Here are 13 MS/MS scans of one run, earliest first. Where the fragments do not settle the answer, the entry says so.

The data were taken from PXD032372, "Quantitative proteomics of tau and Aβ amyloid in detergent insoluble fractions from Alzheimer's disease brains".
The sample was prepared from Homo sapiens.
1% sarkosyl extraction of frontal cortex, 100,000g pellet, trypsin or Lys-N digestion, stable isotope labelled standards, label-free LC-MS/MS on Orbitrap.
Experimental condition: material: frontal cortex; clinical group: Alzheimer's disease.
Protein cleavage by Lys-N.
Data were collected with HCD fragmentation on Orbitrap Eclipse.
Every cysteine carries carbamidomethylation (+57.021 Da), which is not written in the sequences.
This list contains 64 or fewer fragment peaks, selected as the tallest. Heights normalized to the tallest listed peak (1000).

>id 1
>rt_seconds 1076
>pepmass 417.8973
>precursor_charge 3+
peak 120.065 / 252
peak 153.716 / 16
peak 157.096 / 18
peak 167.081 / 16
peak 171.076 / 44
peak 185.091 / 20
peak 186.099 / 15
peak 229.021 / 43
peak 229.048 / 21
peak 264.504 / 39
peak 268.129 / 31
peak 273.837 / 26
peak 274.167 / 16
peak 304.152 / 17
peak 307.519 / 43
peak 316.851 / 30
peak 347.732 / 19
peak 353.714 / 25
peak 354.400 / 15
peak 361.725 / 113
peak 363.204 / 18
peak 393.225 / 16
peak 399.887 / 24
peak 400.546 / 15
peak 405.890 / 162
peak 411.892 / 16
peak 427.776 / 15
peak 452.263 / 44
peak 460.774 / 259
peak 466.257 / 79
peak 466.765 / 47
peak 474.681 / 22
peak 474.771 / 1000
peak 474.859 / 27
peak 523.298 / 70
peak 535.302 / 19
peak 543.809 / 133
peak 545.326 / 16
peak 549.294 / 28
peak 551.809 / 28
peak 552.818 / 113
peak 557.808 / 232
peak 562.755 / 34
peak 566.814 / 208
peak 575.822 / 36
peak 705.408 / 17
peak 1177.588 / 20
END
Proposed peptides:
  KRRPPSPEPST - 90%
Mods: none
Precursor error: -2.4 ppm
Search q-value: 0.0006
From protein: Spectrin beta chain, non-erythrocytic 1 (SPTBN1, Q01082)
Location: 2097-2107
Precursor neutral mass: 1250.670 Da
Peak labels: [(120.065, "y1"), (304.152, "y3"), (361.725, "b6(2+)"), (474.771, "b8(2+)"), (523.298, "b9(2+)"), (566.814, "b10(2+)"), (705.408, "b6-NH3"), (466.257, "b8-NH3(2+)"), (557.808, "b10-H2O(2+)"), (411.892, "precursor-H2O(3+)"), (157.096, "int PS-CO"), (167.081, "int PS-H2O"), (185.091, "int PS")]

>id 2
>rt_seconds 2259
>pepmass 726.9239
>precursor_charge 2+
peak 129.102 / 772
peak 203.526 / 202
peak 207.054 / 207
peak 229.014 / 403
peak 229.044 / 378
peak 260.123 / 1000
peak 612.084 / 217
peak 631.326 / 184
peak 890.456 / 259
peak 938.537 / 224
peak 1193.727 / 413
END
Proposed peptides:
  KVVSTPGKTVPVPSG - 60%
Precursor neutral mass: 1451.833 Da
Peak labels: [(260.123, "y3"), (938.537, "y10"), (1193.727, "b12")]

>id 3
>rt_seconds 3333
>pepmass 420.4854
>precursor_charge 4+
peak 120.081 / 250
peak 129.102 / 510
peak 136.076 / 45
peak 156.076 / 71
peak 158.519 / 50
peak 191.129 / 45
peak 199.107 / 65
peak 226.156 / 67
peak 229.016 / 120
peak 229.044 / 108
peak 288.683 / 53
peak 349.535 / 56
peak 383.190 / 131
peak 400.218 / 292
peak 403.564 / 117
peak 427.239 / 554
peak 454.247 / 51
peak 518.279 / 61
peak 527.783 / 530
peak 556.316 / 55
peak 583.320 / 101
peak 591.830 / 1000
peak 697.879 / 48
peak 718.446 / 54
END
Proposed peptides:
  KGVDPKFLRNMRFA - 90%
Mods: none
Precursor error: -0.7 ppm
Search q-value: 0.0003
From protein: Large ribosomal subunit protein eL29 (RPL29, P47914)
Location: 33-46
Precursor neutral mass: 1677.912 Da
Peak labels: [(454.247, "y7(2+)"), (527.783, "y8(2+)"), (591.830, "y9(2+)"), (427.239, "y10(3+)"), (400.218, "b4"), (583.320, "y9-NH3(2+)"), (383.190, "b4-NH3"), (226.156, "int PK"), (120.081, "F immonium")]

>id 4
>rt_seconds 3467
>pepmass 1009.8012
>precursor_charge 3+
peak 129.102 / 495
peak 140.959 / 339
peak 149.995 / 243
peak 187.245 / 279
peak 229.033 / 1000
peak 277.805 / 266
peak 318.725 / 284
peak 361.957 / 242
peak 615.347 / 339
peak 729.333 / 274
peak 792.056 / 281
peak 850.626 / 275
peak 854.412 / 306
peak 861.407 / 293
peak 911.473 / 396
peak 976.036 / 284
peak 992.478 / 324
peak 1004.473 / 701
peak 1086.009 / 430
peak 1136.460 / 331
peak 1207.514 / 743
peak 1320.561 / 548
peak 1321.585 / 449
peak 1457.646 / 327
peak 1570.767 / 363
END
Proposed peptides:
  KASTNIQDTEGNTPLHLACDEERVEEA - 60%
Precursor neutral mass: 3026.382 Da
Peak labels: [(861.407, "y7"), (1136.460, "y9"), (1320.561, "y11"), (1457.646, "y12"), (615.347, "b6"), (729.333, "b14(2+)"), (1570.767, "b15"), (854.412, "b16(2+)")]

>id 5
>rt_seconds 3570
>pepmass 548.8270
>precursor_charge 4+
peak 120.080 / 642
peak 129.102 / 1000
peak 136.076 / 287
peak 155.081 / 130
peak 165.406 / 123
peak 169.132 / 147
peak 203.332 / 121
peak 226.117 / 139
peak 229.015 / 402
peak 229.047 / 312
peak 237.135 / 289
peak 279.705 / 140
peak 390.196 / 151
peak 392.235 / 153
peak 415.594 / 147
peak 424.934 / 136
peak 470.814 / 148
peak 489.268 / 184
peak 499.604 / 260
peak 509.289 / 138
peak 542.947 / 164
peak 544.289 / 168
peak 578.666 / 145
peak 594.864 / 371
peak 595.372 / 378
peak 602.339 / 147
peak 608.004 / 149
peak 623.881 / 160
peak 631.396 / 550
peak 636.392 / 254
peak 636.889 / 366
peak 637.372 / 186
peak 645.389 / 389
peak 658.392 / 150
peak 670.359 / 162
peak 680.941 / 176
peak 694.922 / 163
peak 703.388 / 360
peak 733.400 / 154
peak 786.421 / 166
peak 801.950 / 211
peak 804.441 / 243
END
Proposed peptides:
  KRPPVLRAGVNTVTTLVENK - 90%
Mods: none
Precursor error: -0.5 ppm
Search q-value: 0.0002
From protein: Large ribosomal subunit protein eL8 (RPL7A, P62424)
Location: 131-150
Precursor neutral mass: 2191.279 Da
Peak labels: [(390.196, "y3"), (489.268, "y4"), (703.388, "y6"), (804.441, "y7"), (594.864, "b11(2+)"), (645.389, "b12(2+)"), (694.922, "b13(2+)"), (129.102, "y1-H2O")]

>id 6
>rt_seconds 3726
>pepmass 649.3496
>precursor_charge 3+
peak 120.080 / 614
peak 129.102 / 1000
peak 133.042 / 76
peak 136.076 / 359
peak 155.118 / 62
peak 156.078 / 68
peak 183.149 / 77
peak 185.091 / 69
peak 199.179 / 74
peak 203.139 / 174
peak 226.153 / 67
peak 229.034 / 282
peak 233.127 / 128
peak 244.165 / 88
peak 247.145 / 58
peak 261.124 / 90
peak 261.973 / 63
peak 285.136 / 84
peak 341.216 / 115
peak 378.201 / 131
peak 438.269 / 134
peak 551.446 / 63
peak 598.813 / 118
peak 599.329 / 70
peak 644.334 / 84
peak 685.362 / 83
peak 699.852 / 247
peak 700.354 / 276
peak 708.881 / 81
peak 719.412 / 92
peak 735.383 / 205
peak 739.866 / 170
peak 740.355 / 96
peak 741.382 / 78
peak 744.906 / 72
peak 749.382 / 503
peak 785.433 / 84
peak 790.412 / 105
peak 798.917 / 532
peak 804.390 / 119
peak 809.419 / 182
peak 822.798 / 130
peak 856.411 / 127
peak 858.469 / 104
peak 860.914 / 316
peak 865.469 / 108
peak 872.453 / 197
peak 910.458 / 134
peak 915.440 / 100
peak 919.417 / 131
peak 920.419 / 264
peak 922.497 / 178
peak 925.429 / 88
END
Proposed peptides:
  KAEEQVQATRQEVVFLA - 90%
Mods: none
Precursor error: +0.0 ppm
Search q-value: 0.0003
From protein: Tax1-binding protein 1 (TAX1BP1, Q86VP1)
Location: 358-374
Precursor neutral mass: 1945.027 Da
Peak labels: [(203.139, "y2"), (744.906, "y13(2+)"), (809.419, "y14(2+)"), (685.362, "b6"), (699.852, "b12(2+)"), (749.382, "b13(2+)"), (798.917, "b14(2+)"), (872.453, "b15(2+)"), (285.136, "b5-NH3(2+)"), (790.412, "b14-NH3(2+)"), (120.080, "F immonium"), (700.354, "b12(2+) M+1")]

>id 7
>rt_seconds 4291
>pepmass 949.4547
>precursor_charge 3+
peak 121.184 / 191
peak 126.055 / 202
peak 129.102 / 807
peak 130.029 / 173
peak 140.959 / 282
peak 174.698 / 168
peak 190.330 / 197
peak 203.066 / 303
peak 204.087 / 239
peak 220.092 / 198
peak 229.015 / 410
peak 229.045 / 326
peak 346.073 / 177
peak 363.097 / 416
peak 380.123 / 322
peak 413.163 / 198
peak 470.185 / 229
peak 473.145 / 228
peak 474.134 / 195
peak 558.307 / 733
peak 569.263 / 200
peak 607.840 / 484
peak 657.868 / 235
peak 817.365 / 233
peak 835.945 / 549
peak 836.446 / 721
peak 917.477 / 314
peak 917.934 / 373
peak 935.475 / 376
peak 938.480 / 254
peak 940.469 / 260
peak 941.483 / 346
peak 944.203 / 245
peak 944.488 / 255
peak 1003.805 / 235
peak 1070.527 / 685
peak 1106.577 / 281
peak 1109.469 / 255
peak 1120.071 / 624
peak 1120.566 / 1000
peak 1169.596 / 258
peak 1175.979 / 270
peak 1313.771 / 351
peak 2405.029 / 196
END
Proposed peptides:
  KTLRCPVM(ox)LVVGDNAPAEDGVVECNS - 90%
Mods: oxidation on M8
Precursor error: +0.5 ppm
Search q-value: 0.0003
From protein: Protein NDRG4 (NDRG4, Q9ULP0)
Location: 223-248
Precursor neutral mass: 2845.342 Da
Peak labels: [(220.092, "y2"), (380.123, "y3"), (558.307, "b9(2+)"), (607.840, "b10(2+)"), (835.945, "b15(2+)"), (1070.527, "b20(2+)"), (1120.071, "b21(2+)"), (1169.596, "b22(2+)"), (203.066, "y2-NH3"), (363.097, "y3-NH3"), (413.163, "int PAED"), (470.185, "int PAEDG"), (836.446, "b15(2+) M+1"), (1120.566, "b21(2+) M+1")]

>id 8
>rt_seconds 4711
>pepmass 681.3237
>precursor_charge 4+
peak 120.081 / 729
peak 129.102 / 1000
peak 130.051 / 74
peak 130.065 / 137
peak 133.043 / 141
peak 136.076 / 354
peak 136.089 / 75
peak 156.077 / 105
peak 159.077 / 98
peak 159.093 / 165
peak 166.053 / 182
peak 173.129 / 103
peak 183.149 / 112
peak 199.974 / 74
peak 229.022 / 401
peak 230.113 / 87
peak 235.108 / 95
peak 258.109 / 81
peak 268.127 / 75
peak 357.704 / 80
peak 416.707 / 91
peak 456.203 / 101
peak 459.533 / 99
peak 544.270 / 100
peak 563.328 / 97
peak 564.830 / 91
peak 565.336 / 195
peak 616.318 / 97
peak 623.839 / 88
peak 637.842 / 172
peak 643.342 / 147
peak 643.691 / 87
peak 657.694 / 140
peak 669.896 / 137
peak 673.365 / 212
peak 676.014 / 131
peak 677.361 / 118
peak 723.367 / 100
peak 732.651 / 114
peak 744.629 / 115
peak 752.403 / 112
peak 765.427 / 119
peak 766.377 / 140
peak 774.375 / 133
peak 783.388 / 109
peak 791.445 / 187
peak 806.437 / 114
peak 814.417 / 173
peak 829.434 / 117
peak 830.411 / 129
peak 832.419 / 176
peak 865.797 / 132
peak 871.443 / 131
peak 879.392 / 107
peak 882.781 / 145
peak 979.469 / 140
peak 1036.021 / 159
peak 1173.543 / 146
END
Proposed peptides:
  KESKEETPGTEWEKVAQLCDFNP - 90%
Mods: only the fixed ones
Precursor error: +2.4 ppm
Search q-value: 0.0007
From protein: Clathrin light chain B (CLTB, P09497)
Location: 181-203
Precursor neutral mass: 2721.266 Da
Peak labels: [(230.113, "y2"), (832.419, "b7"), (416.707, "b7(2+)"), (544.270, "b10(2+)"), (830.411, "b14(2+)"), (979.469, "b17(2+)"), (1036.021, "b18(2+)"), (1173.543, "b20(2+)"), (120.081, "F immonium"), (133.043, "C(cam) immonium"), (159.093, "W immonium")]

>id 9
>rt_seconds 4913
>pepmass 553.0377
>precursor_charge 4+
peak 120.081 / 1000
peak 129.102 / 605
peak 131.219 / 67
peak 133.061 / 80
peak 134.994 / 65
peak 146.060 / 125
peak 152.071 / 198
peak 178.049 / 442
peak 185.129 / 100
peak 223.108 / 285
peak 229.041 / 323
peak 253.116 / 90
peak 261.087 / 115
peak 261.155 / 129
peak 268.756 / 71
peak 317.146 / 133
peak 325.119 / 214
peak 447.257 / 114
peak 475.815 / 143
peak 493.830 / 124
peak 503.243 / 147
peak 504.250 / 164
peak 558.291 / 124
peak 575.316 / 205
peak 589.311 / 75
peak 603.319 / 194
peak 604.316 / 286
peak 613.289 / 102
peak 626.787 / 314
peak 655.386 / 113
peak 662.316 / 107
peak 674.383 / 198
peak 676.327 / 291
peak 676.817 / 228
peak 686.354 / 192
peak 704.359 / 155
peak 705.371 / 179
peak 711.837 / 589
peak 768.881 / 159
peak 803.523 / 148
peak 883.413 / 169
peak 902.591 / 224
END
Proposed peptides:
  KEM(ox)SGDVRDAFVAIVQSVKN - 90%
Mods: oxidation on M3
Precursor error: +0.4 ppm
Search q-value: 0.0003
From protein: Annexin A6 (ANXA6, P08133)
Location: 580-599
Precursor neutral mass: 2208.122 Da
Peak labels: [(133.061, "y1"), (261.155, "y2"), (447.257, "y4"), (575.316, "y5"), (674.383, "y6"), (626.787, "b11(2+)"), (676.327, "b12(2+)"), (711.837, "b13(2+)"), (558.291, "y5-NH3"), (120.081, "F immonium")]

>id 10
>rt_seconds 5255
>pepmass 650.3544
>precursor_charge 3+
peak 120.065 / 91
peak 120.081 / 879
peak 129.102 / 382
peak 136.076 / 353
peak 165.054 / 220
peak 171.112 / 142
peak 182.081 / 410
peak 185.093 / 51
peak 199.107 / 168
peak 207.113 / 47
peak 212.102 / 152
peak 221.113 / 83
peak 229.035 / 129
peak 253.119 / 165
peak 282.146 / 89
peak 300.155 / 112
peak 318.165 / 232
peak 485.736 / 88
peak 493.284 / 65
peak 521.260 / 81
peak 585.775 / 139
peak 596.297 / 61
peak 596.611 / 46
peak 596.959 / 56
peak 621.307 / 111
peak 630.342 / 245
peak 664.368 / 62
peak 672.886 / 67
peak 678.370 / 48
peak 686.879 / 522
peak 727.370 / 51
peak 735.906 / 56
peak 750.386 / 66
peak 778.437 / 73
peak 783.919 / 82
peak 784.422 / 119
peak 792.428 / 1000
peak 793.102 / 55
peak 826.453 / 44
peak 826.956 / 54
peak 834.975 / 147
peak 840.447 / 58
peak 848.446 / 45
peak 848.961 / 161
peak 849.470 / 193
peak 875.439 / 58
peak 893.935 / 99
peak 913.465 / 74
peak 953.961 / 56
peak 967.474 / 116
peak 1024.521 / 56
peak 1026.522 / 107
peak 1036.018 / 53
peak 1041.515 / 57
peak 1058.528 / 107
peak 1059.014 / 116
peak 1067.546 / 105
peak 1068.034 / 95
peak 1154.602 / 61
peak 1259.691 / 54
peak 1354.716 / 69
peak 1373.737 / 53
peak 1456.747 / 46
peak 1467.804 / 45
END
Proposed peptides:
  KTSLSFLNRPDLPNLAY - 90%
Mods: none
Precursor error: -0.2 ppm
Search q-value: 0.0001
From protein: Palmitoyl-protein thioesterase ABHD10, mitochondrial (ABHD10, Q9NUJ1)
Location: 52-68
Precursor neutral mass: 1948.041 Da
Peak labels: [(182.081, "y1"), (253.119, "y2"), (664.368, "b6"), (1259.691, "b11"), (630.342, "b11(2+)"), (686.879, "b12(2+)"), (792.428, "b14(2+)"), (848.961, "b15(2+)"), (1154.602, "y10-H2O"), (300.155, "b3-NH3"), (678.370, "b12-NH3(2+)"), (783.919, "b14-NH3(2+)"), (840.447, "b15-NH3(2+)"), (212.102, "int PN"), (120.081, "F immonium"), (136.076, "Y immonium"), (784.422, "b14-NH3(2+) M+1"), (849.470, "b15(2+) M+1")]

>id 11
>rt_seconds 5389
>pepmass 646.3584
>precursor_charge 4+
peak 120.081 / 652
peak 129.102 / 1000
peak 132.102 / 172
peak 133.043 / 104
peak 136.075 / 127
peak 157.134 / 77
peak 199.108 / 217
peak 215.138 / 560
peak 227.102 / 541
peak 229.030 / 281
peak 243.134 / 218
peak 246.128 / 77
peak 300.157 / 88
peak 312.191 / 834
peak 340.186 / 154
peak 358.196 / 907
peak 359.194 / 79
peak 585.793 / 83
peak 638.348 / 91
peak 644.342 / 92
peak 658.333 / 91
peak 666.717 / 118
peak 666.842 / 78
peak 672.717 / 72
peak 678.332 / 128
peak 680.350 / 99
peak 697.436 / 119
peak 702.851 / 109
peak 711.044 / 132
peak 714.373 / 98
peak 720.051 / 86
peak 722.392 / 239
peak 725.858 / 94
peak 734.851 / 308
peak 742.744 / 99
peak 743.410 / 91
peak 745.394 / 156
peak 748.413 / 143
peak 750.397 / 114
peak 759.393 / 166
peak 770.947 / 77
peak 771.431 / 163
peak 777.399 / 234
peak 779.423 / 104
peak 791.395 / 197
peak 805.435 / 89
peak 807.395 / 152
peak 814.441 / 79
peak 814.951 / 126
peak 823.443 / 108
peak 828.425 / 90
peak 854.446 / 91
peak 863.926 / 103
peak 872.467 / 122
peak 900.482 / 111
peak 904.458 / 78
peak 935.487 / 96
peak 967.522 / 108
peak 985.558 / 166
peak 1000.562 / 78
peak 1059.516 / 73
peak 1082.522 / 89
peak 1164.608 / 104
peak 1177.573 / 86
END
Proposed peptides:
  KTVEEALTIKNTDIAKELCLPPV - 90%
Mods: only the fixed ones
Precursor error: +0.3 ppm
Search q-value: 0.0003
From protein: Iron-sulfur cluster assembly enzyme ISCU (ISCU, Q9H1K1)
Location: 112-134
Precursor neutral mass: 2581.404 Da
Peak labels: [(215.138, "y2"), (312.191, "y3"), (658.333, "b6"), (771.431, "b7"), (872.467, "b8"), (985.558, "b9"), (722.392, "b13(2+)"), (814.441, "b15(2+)"), (666.717, "b18(3+)"), (720.051, "b19(3+)"), (854.446, "b8-H2O"), (805.435, "b15-H2O(2+)"), (300.157, "int DIA"), (133.043, "C(cam) immonium")]

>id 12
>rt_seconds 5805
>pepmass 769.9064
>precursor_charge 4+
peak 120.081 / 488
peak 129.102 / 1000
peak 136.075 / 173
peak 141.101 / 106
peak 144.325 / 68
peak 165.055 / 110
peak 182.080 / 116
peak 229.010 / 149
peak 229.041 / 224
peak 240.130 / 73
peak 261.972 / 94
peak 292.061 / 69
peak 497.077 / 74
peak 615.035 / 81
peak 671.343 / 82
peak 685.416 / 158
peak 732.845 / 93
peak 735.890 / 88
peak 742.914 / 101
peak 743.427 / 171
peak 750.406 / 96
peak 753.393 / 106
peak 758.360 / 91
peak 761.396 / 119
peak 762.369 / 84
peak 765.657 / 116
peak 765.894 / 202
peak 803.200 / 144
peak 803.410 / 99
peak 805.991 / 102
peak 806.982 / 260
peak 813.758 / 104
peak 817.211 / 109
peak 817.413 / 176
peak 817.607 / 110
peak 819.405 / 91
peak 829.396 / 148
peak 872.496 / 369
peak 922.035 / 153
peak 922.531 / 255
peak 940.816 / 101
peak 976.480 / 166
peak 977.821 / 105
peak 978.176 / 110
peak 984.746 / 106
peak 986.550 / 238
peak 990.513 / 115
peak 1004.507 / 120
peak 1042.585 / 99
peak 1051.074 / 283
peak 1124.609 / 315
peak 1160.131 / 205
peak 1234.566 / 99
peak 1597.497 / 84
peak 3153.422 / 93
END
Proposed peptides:
  KQAEETAAFEEVMKDLSLTRAARLQLQ - 90%
Mods: none
Precursor error: -1.9 ppm
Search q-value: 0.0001
From protein: CREB-regulated transcription coactivator 1 (CRTC1, Q6UUV9)
Location: 20-46
Precursor neutral mass: 3075.596 Da
Peak labels: [(685.416, "y12(2+)"), (806.982, "y14(2+)"), (872.496, "y15(2+)"), (922.035, "y16(2+)"), (615.035, "y16(3+)"), (986.550, "y17(2+)"), (1051.074, "y18(2+)"), (1124.609, "y19(2+)"), (1160.131, "y20(2+)"), (940.816, "y25(3+)"), (758.360, "b7"), (829.396, "b8"), (976.480, "b9"), (1234.566, "b11"), (732.845, "b13(2+)"), (240.130, "b2-NH3"), (120.081, "b2-H2O(2+)"), (765.657, "precursor-NH3(4+)"), (922.531, "y16(2+) M+1")]

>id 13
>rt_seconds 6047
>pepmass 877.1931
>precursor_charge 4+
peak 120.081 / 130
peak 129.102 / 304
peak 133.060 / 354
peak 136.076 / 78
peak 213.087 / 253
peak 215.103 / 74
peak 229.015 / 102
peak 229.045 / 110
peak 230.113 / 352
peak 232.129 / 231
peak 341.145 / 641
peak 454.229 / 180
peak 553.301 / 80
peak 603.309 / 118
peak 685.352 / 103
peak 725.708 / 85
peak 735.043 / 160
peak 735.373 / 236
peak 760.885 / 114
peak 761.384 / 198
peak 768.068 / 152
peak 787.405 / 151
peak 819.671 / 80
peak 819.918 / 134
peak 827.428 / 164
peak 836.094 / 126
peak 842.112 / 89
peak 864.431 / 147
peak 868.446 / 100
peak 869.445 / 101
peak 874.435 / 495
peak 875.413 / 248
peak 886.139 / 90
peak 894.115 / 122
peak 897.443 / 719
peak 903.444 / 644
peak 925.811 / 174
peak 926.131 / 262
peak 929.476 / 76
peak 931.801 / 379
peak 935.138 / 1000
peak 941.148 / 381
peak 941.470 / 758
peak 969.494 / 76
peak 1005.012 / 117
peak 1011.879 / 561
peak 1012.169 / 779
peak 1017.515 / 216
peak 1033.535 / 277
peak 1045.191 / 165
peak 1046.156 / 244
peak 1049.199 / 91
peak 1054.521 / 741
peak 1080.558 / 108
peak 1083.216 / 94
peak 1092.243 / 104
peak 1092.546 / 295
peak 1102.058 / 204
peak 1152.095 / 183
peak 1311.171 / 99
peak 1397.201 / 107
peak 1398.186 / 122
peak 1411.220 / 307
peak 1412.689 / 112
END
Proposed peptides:
  (ac)-AATDIARQVGEGCRTVPLAGHVGFDSLPDQLVN - 90%
Mods: acetylation on the N-terminus
Precursor error: +0.4 ppm
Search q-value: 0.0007
From protein: Septin-6 (SEPTIN6, Q14141)
Location: 2-34
Precursor neutral mass: 3504.743 Da
Peak labels: [(133.060, "y1"), (232.129, "y2"), (685.352, "y6"), (869.445, "b8"), (864.431, "b16(2+)"), (969.494, "b18(2+)"), (1005.012, "b19(2+)"), (1033.535, "b20(2+)"), (1102.058, "b21(2+)"), (735.043, "b21(3+)"), (768.068, "b22(3+)"), (836.094, "b24(3+)"), (1311.171, "b25(2+)"), (874.435, "b25(3+)"), (903.444, "b26(3+)"), (1411.220, "b27(2+)"), (941.148, "b27(3+)"), (1054.521, "b30(3+)"), (215.103, "y2-NH3"), (868.446, "y8-NH3"), (341.145, "int PDQ"), (454.229, "int LPDQ"), (553.301, "int PDQLV"), (120.081, "F immonium"), (735.373, "b21(3+) M+1")]